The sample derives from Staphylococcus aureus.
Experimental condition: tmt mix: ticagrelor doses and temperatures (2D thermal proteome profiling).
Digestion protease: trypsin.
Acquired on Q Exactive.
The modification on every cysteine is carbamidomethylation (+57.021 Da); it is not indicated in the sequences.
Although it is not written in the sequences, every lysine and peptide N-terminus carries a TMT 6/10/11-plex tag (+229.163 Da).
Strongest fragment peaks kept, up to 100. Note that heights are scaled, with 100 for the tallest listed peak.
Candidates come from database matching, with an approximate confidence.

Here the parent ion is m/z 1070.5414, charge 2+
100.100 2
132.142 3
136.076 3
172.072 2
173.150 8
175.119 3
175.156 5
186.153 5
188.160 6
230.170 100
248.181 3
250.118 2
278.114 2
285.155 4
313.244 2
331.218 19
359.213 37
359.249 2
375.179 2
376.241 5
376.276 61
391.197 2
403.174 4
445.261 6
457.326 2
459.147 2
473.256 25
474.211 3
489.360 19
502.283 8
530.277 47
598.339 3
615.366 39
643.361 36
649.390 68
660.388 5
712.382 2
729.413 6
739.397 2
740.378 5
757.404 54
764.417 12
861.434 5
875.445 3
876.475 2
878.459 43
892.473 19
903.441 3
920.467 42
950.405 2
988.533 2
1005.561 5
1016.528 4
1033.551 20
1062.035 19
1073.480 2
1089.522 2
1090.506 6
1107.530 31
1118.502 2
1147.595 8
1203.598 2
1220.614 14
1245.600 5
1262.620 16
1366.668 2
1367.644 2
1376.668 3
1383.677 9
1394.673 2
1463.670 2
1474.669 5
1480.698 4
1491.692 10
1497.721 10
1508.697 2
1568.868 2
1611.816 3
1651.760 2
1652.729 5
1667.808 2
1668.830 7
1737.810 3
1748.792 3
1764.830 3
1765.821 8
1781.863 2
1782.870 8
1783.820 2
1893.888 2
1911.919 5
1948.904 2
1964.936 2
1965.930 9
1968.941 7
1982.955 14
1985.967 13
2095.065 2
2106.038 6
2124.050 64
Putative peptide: ENGINYINDNDCLK (0.99)
Modified residues: only the fixed ones
Monoisotopic mass: 2139.0672 Da
Precursor error: +0.5 ppm
Intensity explained: 77%
Bonds covered: 13 of 13
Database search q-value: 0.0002
Order not shown by the fragments: none
Fragment assignments: 230.17 = intact tag, 649.39 = y3, 376.28 = y1, 757.40 = b5, 530.28 = b3, 878.46 = y5, 920.47 = b6, 615.37 = a4, 359.21 = b1, 643.36 = b4, 1107.53 = y7, 473.26 = b2, 1033.55 = b7, 331.22 = a1, 489.36 = y2, 1062.04 = parent-NH3++, 892.47 = a6, 1262.62 = b9, 1220.61 = y8, 764.42 = y4, 1497.72 = y10, 1491.69 = b11, 1383.68 = y9, 502.28 = a3, 1147.60 = b8, 445.26 = a2, 1090.51 = y7-NH3, 729.41 = a5, 861.43 = y5-NH3, 1005.56 = a7, 740.38 = b5-NH3, 1245.60 = b9-NH3, 1474.67 = b11-NH3, 1016.53 = b7-NH3, 1480.70 = y10-NH3, 285.16 = internal-NGI, 136.08 = immonium Y, 903.44 = b6-NH3, 1376.67 = b10, 1203.60 = y8-NH3, 250.12 = internal-NY-CO, 278.11 = internal-NY, 459.15 = internal-NDND, 391.20 = internal-INY, 172.07 = internal-NG, 739.40 = b5-H2O, 359.25 = y1-NH3, 1089.52 = y7-H2O, 1781.86 = y13